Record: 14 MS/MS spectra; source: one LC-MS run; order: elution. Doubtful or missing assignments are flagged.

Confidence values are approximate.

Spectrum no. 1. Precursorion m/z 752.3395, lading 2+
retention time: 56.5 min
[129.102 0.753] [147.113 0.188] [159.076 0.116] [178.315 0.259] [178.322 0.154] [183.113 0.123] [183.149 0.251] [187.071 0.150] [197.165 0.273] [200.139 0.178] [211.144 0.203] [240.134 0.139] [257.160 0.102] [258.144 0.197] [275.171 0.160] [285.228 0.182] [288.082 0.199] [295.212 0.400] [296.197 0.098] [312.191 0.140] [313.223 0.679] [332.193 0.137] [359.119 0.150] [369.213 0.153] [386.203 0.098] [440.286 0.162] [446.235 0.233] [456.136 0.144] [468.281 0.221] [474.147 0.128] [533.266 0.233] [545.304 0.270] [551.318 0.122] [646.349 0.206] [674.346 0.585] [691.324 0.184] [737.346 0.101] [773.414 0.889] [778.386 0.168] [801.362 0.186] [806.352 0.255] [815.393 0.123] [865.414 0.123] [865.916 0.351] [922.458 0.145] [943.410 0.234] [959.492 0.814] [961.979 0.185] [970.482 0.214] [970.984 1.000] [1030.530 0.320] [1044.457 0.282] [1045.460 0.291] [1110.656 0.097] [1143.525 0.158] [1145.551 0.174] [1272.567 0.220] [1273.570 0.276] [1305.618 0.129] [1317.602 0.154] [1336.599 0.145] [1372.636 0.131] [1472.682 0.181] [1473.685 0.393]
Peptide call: ADN[Deamidated]GDAWVEVNGQK, 0.98
Monoisotopic mass: 1502.6638 Da
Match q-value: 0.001
Peak assignments:
773.414: y7
959.492: y8
129.102: y1-H2O
674.346: y6
1030.530: y9
545.304: y5
446.235: y4
288.082: internal DN[Deamidated]G
258.144: y2-NH3
147.113: y1
1145.551: y10
275.171: y2
1317.602: y12
187.071: b2
359.119: b4
456.136: b5-H2O
332.193: y3
474.147: b5
159.076: a2
257.160: y2-H2O

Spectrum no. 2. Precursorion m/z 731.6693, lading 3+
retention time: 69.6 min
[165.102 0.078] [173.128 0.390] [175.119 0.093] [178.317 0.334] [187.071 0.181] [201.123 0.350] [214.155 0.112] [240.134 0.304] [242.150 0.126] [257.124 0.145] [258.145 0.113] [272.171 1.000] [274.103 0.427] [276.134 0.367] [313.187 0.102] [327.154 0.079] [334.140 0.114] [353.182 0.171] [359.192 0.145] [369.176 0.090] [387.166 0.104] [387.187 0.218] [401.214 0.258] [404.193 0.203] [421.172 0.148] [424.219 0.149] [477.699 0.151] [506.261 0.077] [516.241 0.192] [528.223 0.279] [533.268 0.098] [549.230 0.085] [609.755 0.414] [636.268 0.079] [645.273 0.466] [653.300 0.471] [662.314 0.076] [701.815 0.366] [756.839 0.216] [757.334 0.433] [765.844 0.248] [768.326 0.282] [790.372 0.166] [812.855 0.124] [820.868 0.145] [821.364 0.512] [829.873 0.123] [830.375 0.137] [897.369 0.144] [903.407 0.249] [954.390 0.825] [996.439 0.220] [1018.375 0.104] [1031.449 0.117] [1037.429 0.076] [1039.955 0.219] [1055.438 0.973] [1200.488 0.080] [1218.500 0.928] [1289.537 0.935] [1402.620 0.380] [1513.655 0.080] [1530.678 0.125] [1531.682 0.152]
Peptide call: LSGEFQQLAYTGEDHDEPR isolated at M+1, 0.99
Monoisotopic mass: 2190.9818 Da
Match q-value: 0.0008
Peak assignments:
272.171: y2
1055.438: y9
1289.537: y11
1218.500: y10
954.390: y8
821.364: y14-NH3^2
653.300: y5
645.273: y11^2
757.334: y13-NH3^2
274.103: internal SGE
609.755: y10^2
173.128: a2
1402.620: y12
276.134: internal FQ
701.815: y12^2
201.123: b2
240.134: b3-H2O
768.326: y6
528.223: y9^2
401.214: y3
903.407: y15^2
765.844: y13^2
996.439: y17^2
1039.955: y18^2
387.187: b4
756.839: y13-H2O^2
404.193: internal FQQ
516.241: y4
187.071: internal GE
790.372: b7
1531.682: y13 M+1
477.699: y8^2
421.172: internal SGEF
359.192: a4
257.124: internal QQ
820.868: y14-H2O^2
897.369: y7
830.375: y14^2 M+1
242.150: internal QL
1530.678: y13
829.873: y14^2
1031.449: y18-NH3^2
334.140: internal GEF
258.145: b3
214.155: internal QL-CO
313.187: internal QLA
175.119: y1
369.176: b4-H2O
1513.655: y13-NH3
1200.488: y10-H2O
636.268: y5-NH3
327.154: y5^2
662.314: b6
1037.429: y9-H2O

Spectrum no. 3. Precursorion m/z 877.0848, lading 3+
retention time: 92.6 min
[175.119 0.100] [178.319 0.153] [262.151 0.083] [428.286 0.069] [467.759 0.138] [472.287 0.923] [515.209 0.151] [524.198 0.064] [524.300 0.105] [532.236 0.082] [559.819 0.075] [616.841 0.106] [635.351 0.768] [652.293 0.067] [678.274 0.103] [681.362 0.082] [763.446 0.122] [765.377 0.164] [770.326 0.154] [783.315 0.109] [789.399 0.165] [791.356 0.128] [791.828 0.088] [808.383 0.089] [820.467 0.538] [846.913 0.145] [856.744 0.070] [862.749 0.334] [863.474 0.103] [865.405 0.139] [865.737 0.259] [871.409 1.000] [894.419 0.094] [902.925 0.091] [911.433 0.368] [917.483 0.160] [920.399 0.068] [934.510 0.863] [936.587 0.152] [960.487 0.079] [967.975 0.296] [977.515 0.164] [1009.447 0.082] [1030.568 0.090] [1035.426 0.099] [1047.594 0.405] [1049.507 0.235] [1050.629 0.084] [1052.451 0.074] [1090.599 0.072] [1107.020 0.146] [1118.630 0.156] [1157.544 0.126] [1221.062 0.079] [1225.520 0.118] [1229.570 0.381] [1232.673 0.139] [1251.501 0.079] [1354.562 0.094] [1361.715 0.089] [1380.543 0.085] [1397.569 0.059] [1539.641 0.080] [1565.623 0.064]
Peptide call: [Carbamyl]-KGSTDYIEDSEENALNGKYPLSR, 0.90
Monoisotopic mass: 2628.2304 Da
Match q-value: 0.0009
Peak assignments:
871.409: precursor-NH3^3
472.287: y4
934.510: y8
635.351: y5
820.467: y7
1047.594: y9
1229.570: y22^2
911.433: y16^2
967.975: y17^2
1049.507: y18^2
789.399: y14^2
917.483: y8-NH3
1118.630: y10
515.209: b5-NH3
1107.020: y19^2
846.913: y15^2
1232.673: y11
467.759: y8^2
791.356: b7-NH3
1157.544: y20^2
763.446: y6
783.315: b14-NH3^2
616.841: y11^2
524.300: y9^2
678.274: b6-NH3
175.119: y1
1035.426: b9-NH3
902.925: y16-NH3^2
1030.568: y9-NH3
1361.715: y12
808.383: b7
791.828: b14^2
1380.543: b12-NH3
262.151: y2
681.362: y12^2
532.236: b5
1251.501: b11-NH3
1221.062: y22-NH3^2
559.819: y10^2
1052.451: b9
920.399: b8-NH3
1565.623: b14-NH3
1397.569: b12

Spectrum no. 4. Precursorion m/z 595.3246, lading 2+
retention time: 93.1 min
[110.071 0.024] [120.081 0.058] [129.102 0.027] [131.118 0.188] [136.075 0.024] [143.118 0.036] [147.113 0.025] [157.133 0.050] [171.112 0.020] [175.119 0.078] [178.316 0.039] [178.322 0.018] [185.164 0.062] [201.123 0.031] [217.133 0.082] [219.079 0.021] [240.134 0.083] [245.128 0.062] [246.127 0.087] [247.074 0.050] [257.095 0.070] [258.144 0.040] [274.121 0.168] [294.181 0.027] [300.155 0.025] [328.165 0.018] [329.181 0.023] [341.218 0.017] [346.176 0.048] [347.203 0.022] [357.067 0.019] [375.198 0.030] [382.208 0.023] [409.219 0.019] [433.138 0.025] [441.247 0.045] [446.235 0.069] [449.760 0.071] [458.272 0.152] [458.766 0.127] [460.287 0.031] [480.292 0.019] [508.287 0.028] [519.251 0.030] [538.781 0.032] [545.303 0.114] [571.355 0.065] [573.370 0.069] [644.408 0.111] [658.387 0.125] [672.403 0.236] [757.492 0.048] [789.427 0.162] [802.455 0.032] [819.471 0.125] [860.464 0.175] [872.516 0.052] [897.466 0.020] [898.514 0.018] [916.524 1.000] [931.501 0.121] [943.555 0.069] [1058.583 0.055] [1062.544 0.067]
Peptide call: GSLAAMLVAAER isolated at M+1, 0.50; or GSLAAMIVAAER isolated at M+1, 0.50
These differ only by I and L, which have the same mass.
Peak assignments, assuming the first:
860.464: y8
274.121: internal AAM
789.427: y7
658.387: y6
931.501: y9
545.303: y5
240.134: b3-H2O
175.119: y1
446.235: y4
258.144: b3
375.198: y3
329.181: b4
382.208: b5-H2O

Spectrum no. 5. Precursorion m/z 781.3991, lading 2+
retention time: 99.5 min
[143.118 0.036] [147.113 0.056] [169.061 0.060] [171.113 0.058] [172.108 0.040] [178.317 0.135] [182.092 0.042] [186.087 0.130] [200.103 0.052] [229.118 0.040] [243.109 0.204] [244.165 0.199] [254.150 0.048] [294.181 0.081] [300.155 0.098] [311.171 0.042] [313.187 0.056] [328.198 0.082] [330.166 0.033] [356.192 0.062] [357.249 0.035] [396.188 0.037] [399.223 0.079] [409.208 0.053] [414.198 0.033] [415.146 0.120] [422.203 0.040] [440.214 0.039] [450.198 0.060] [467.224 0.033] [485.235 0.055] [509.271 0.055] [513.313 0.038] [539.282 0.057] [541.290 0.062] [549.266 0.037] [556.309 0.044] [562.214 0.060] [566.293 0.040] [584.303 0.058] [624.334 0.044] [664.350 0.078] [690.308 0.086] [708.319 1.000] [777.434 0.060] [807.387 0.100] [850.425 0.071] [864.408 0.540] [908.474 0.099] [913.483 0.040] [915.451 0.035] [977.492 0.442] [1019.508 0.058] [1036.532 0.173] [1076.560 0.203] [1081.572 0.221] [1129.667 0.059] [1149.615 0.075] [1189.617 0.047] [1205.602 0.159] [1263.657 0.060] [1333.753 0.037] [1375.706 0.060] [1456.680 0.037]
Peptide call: GQGLEVIGVPSDDFK isolated at M+1, 0.90; or GQGLEVLGVPSDDFK isolated at M+1, 0.05
These differ only by I and L, which have the same mass.
Monoisotopic mass: 1559.7831 Da
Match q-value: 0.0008
Peak assignments, assuming the first:
708.319: y6
864.408: y8
977.492: y9
243.109: b3
1076.560: y10
1205.602: y11
186.087: b2
415.146: internal PSDD
807.387: y7
300.155: internal GLE
690.308: y6-H2O
328.198: a4
294.181: y2
399.223: internal GLEV
356.192: b4
1375.706: y13
562.214: internal PSDDF
169.061: b2-NH3
584.303: b6
171.113: internal GL
147.113: y1
485.235: b5
409.208: y3
254.150: internal GVP
556.309: a6
566.293: b6-H2O
229.118: internal EV
143.118: internal GL-CO
467.224: b5-H2O

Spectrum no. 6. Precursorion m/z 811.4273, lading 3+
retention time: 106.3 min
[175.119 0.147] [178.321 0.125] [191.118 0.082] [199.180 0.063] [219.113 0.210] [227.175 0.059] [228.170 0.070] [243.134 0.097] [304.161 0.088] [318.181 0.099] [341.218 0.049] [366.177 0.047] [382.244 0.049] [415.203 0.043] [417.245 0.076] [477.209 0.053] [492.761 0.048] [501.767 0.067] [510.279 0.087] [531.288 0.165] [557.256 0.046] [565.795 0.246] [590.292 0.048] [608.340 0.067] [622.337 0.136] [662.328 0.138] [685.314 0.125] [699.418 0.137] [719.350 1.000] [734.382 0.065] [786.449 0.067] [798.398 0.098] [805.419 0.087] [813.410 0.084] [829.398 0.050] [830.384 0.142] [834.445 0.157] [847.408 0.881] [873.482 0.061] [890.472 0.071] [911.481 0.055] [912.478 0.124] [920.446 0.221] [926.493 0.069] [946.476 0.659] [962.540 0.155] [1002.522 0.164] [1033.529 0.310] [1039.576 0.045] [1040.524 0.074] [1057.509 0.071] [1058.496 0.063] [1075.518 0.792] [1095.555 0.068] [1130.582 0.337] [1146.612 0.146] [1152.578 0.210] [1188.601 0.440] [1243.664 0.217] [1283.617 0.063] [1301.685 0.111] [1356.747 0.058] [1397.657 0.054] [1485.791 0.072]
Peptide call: FAVKPGVSSEQLLEVQGMNLER isolated at M+1, 0.99
Monoisotopic mass: 2430.2577 Da
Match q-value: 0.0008
Peak assignments:
719.350: y6
847.408: y7
1075.518: y9
946.476: y8
1188.601: y10
1130.582: b11
565.795: b11^2
1243.664: b12
219.113: b2
531.288: y4
1002.522: b10
175.119: y1
830.384: y7-NH3
662.328: y5
699.418: b7
622.337: b12^2
1301.685: y11
318.181: b3
243.134: internal LE
304.161: y2
805.419: precursor-NH3^3
191.118: a2
417.245: y3
1485.791: b14
1057.509: y9-H2O
228.170: internal VK
786.449: b8
501.767: b10^2
1058.496: y9-NH3
199.180: internal LL-CO
873.482: b9
227.175: internal LL
1356.747: b13
829.398: y7-H2O
382.244: internal VKPG
492.761: b10-H2O^2
557.256: internal PGVSSE
415.203: y7-H2O^2

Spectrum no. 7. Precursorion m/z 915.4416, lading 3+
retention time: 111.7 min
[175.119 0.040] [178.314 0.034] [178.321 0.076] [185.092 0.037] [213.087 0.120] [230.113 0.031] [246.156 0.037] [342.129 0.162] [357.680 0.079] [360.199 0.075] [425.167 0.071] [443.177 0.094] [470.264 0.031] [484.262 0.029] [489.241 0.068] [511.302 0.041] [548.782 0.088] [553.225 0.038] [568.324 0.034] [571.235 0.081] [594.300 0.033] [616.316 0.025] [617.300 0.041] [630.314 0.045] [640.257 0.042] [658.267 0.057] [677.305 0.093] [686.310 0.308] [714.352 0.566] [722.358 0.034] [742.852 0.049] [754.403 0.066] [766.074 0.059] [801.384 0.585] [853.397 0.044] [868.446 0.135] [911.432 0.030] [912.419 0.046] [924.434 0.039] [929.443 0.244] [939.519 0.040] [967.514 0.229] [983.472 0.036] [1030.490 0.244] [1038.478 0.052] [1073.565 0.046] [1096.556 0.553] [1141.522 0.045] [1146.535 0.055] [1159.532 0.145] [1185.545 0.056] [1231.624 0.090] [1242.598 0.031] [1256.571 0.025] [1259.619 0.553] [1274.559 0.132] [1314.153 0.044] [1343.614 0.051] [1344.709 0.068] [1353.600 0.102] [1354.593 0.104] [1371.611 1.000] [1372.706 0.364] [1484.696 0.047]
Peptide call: ILFHGWNVEYLPDETQSPQENAR isolated at M+1, 0.99
Monoisotopic mass: 2742.3038 Da
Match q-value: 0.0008
Peak assignments:
1371.611: y12
801.384: y7
714.352: y6
1259.619: b10
1096.556: b9
1372.706: b11
686.310: y12^2
1030.490: y9
929.443: y8
967.514: b8
342.129: internal PDE
1159.532: y10
868.446: b7
1274.559: y11
213.087: internal PD
1354.593: y12-NH3
1353.600: y12-H2O
443.177: internal PDET
677.305: y12-H2O^2
1231.624: a10
548.782: b9^2
571.235: internal PDETQ
357.680: y6^2
360.199: y3
489.241: y4
1344.709: a11
754.403: b6
658.267: internal PDETQS
1185.545: y20^2
742.852: y13^2
1484.696: y13
912.419: y8-NH3
630.314: b10^2
1141.522: y10-H2O
617.300: y5
511.302: b4
175.119: y1
939.519: a8
185.092: internal SP
246.156: y2
568.324: b5
230.113: internal TQ
1242.598: b10-NH3
911.432: y8-H2O
484.262: b8^2

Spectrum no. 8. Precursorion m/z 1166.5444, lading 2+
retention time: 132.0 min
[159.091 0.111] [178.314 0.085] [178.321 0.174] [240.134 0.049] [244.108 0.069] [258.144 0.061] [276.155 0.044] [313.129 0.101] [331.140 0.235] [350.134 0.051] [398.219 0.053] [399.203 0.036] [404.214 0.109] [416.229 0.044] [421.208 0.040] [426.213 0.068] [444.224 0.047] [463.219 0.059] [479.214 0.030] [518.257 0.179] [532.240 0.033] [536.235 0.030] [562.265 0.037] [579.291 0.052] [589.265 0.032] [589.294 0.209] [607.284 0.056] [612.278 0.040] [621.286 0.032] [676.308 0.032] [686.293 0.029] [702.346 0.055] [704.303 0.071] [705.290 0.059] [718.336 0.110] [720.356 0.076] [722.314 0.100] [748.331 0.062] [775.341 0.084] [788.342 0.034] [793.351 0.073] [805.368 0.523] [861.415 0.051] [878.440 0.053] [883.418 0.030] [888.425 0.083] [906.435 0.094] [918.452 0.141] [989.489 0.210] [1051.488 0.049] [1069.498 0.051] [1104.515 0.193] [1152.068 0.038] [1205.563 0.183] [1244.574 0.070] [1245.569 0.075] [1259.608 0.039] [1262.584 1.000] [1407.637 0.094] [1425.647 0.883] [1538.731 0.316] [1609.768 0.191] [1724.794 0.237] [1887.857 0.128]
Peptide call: WGSLYDALYGTDAISEANGAEK isolated at M+1, 0.95; or GWSLYDALYGTDAISEANGAEK isolated at M+1, 0.05
Two adjacent residues could be the other way round.
Monoisotopic mass: 2330.0703 Da
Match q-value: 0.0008
Peak assignments, assuming the first:
1262.584: y13
1425.647: y14
805.368: y8
1538.731: y15
1724.794: y17
331.140: b3
989.489: y10
589.294: y6
1104.515: y11
1609.768: y16
1205.563: y12
518.257: y5
918.452: y9
1887.857: y18
159.091: Imm-W
718.336: y7
404.214: y4
313.129: b3-H2O
722.314: b6
1407.637: y14-H2O
906.435: b8
775.341: b7-H2O
888.425: b8-H2O
1245.569: y13-NH3
793.351: b7
704.303: b6-H2O
1244.574: y13-H2O
244.108: b2
426.213: b4-H2O
258.144: y2-H2O
463.219: internal LYDA
607.284: b5
878.440: a8
579.291: a5
1069.498: b9
350.134: internal YDA
1051.488: b9-H2O
444.224: b4
276.155: y2
416.229: a4
421.208: internal GSLY
788.342: y8-NH3
479.214: internal SLYD

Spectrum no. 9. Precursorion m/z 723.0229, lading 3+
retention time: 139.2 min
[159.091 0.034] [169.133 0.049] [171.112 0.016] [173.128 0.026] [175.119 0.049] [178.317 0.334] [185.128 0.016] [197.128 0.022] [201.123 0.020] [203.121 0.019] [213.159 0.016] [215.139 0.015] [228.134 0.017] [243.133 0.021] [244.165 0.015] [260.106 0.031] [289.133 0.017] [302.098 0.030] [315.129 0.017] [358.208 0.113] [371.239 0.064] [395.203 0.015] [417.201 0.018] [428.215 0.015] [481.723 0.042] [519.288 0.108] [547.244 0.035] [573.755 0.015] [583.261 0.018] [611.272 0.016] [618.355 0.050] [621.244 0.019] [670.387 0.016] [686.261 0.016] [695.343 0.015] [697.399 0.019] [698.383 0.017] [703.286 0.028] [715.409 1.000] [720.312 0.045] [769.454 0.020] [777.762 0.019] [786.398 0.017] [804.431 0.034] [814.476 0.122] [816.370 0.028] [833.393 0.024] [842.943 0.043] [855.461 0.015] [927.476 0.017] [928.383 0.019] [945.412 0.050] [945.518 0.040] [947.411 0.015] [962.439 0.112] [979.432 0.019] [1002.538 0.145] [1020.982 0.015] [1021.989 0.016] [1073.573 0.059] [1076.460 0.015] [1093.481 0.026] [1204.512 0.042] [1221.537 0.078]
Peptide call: MFNNNVLEMAGMVPVGTSVR isolated at M+1, 0.99
Monoisotopic mass: 2165.0432 Da
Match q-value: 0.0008
Peak assignments:
715.409: y7
1002.538: y10
814.476: y8
358.208: y7^2
962.439: b8
519.288: y5
1221.537: b11
1073.573: y11
945.412: b8-NH3
618.355: y6
169.133: internal VP-CO
175.119: y1
720.312: b6
1204.512: b11-NH3
945.518: y9
260.106: internal MAG
703.286: b6-NH3
816.370: b7-NH3
1093.481: b9
833.393: b7
197.128: internal VP
243.133: internal LE
621.244: b5
697.399: y7-H2O
698.383: y7-NH3
213.159: internal VL
215.139: internal LE-CO
1076.460: b9-NH3

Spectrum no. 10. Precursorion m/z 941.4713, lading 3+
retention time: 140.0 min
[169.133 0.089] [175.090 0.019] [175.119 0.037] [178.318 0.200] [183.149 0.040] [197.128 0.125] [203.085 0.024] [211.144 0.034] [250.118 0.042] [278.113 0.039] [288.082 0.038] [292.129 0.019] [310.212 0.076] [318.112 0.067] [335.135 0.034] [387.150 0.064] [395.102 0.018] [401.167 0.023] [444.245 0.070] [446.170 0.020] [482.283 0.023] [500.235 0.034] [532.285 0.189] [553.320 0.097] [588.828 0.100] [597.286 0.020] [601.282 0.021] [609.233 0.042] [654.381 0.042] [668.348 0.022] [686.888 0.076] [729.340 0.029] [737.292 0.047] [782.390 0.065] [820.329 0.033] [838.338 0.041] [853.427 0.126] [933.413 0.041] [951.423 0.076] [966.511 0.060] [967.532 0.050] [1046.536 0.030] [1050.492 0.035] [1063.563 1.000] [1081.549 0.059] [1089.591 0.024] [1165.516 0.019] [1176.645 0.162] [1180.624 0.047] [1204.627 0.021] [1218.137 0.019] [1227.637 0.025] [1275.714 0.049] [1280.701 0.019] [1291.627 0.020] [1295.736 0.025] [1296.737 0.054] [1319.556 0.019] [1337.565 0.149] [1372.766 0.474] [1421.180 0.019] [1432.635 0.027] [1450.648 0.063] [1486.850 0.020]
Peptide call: MADAGYQTIVDGDIPVLPLANDAGHLR, 0.90
Monoisotopic mass: 2821.4069 Da
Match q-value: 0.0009
Peak assignments:
1063.563: y10
1372.766: y13
532.285: y10^2
1176.645: y11
1337.565: b13
853.427: y8
197.128: internal PV
588.828: y11^2
553.320: y5
169.133: internal PV-CO
310.212: internal IPV
686.888: y13^2
951.423: b9
318.112: b3
782.390: y7
387.150: internal VDGD
1450.648: b14
966.511: y9
1275.714: y12
737.292: b7
1180.624: y22-NH3^2
609.233: b6
933.413: b9-H2O
838.338: b8
183.149: internal IP-CO
288.082: internal DGD
175.119: y1
1050.492: b10
211.144: internal IP
820.329: b8-H2O
1046.536: y10-NH3
1432.635: b14-H2O
203.085: b2
482.283: y4
401.167: internal DGDI
668.348: y6
446.170: b5
175.090: a2
1319.556: b13-H2O
292.129: internal YQ
1165.516: b11

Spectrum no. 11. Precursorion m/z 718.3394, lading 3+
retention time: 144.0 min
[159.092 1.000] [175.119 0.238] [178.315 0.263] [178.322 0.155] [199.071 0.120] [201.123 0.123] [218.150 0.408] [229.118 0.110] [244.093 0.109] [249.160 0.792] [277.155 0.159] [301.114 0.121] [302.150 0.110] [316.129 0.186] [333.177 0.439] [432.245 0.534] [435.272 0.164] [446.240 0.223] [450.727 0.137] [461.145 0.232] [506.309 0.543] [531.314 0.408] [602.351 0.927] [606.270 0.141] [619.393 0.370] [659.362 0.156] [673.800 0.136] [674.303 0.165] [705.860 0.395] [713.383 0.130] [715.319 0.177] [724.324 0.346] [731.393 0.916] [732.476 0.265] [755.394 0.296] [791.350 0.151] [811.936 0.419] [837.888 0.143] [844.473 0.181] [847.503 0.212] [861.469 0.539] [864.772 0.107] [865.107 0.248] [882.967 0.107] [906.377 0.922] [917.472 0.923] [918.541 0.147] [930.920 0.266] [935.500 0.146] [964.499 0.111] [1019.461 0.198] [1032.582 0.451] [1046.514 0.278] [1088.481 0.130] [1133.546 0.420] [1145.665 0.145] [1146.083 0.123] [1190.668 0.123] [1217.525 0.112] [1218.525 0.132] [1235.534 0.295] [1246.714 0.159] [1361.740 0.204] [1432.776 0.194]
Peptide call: FGLQC[Carbamidomethyl]GGADLSEWEAVVDAK isolated at M+1, 0.99
Monoisotopic mass: 2150.9943 Da
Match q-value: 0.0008
Peak assignments:
159.092: Imm-W
602.351: y6
917.472: y8
906.377: b9
731.393: y7
432.245: y4
333.177: y3
1133.546: y10
218.150: y2
531.314: y5
1235.534: b12
1046.514: y9
446.240: b4
1019.461: b10
316.129: internal EW
791.350: b8
606.270: b5
450.727: y8-NH3^2
1218.525: b12-H2O M+1
1088.481: b11-H2O
713.383: y7-H2O
201.123: y2-NH3
301.114: internal GGAD
1217.525: b12-H2O
229.118: internal DL
244.093: internal GAD

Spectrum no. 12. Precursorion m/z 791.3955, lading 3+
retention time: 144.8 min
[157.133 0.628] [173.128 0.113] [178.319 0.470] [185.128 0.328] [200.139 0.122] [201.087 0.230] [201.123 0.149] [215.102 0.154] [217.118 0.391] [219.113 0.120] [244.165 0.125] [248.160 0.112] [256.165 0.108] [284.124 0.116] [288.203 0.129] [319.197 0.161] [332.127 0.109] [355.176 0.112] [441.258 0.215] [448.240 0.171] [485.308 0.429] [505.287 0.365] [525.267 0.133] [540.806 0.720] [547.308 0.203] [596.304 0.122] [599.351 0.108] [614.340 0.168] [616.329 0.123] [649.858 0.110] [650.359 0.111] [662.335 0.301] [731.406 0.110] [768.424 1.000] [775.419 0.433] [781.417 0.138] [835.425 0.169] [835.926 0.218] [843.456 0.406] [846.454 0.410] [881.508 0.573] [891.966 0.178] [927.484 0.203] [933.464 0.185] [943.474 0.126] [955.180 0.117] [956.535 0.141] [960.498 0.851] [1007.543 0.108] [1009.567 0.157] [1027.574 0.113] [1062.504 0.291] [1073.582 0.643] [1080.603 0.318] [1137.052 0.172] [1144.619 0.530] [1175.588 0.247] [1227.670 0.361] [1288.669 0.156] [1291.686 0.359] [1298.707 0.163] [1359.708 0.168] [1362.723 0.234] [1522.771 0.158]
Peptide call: VDDSTALFYALLESDKVEEAR isolated at M+1, 0.90
Monoisotopic mass: 2370.1591 Da
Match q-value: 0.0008
Peak assignments:
1062.504: y9
1175.588: y10
835.926: y14^2 M+1
927.484: y16^2
933.464: y8
891.966: y15^2
835.425: y14^2
1359.708: y12
1522.771: y13
1288.669: y11
215.102: b2
731.406: y6

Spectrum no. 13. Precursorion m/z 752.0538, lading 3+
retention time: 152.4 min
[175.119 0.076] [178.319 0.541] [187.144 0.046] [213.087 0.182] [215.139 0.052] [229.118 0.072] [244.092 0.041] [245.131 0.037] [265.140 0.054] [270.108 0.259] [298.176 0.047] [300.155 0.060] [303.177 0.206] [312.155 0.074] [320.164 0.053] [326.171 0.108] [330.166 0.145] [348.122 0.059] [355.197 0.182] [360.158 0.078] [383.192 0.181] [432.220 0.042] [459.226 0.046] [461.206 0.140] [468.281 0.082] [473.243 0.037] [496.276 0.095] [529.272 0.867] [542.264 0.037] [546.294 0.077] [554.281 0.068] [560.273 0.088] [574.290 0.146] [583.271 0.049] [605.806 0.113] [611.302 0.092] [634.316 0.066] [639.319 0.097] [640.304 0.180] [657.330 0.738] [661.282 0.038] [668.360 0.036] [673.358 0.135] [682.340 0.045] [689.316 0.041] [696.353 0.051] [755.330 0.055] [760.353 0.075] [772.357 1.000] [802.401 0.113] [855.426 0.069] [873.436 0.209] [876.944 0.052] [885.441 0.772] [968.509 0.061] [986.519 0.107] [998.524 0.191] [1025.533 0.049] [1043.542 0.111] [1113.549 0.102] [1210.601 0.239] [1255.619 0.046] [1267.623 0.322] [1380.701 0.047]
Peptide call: LTDMLVEALGPDILDQPEQR isolated at M+1, 0.99
Monoisotopic mass: 2252.1358 Da
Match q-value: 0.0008
Peak assignments:
772.357: y6
529.272: y4
885.441: y7
657.330: y5
1267.623: y11
270.108: internal GPD
1210.601: y10
873.436: b8
303.177: y2
998.524: y8
213.087: internal PD
383.192: internal LGPD
640.304: y5-NH3
574.290: b5
330.166: b3
461.206: b4
673.358: b6
802.401: b7
605.806: y10^2
1043.542: b10
326.171: internal PDI
986.519: b9
1113.549: y9
639.319: y5-H2O
360.158: internal DML
546.294: a5
175.119: y1
312.155: b3-H2O
229.118: internal VE
855.426: b8-H2O
554.281: internal PDILD
634.316: y11^2
968.509: b9-H2O
300.155: internal VEA
348.122: internal TDM
755.330: y6-NH3
265.140: y4^2
320.164: y5-H2O^2
215.139: b2
1025.533: b10-H2O
1380.701: y12
459.226: internal DMLV
1255.619: b12
187.144: a2
682.340: y12-NH3^2
432.220: y3
244.092: internal DQ
245.131: internal ML
473.243: internal MLVE

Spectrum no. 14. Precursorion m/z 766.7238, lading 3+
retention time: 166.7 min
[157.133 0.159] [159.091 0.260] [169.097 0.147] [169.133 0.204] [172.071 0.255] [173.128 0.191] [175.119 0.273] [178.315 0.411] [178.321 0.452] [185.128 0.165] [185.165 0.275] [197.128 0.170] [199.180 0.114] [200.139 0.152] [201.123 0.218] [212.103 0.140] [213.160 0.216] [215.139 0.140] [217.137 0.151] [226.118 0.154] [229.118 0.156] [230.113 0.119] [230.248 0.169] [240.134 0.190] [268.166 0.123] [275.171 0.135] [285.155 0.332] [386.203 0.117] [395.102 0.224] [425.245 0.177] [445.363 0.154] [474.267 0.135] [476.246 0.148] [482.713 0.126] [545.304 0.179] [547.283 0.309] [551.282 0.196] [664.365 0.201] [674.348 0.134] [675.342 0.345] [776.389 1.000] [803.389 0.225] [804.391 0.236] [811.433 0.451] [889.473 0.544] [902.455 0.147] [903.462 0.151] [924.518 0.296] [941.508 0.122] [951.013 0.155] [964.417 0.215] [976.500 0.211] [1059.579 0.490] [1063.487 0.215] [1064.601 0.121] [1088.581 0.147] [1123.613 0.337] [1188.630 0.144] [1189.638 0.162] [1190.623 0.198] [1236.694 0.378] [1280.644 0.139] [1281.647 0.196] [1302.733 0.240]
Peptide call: IVTDN[Deamidated]GIVYMMGLLTQAEATR isolated at M+1, 0.90
Monoisotopic mass: 2296.1443 Da
Peak assignments:
776.389: y7
889.473: y8
1059.579: y10
675.342: y6
547.283: y5
185.165: a2
175.119: y1
213.160: b2
976.500: b9
1190.623: y11
476.246: y4
230.113: y4-NH3^2

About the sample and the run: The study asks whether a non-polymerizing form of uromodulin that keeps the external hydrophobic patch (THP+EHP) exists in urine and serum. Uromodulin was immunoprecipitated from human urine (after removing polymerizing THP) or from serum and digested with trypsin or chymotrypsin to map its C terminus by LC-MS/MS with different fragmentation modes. Experimental condition: organism: Homo sapiens; method: Orbitrap Fusion Lumos, trypsin digest, EThcD. For digestion, trypsin was used. Peptide fragmentation: HCD.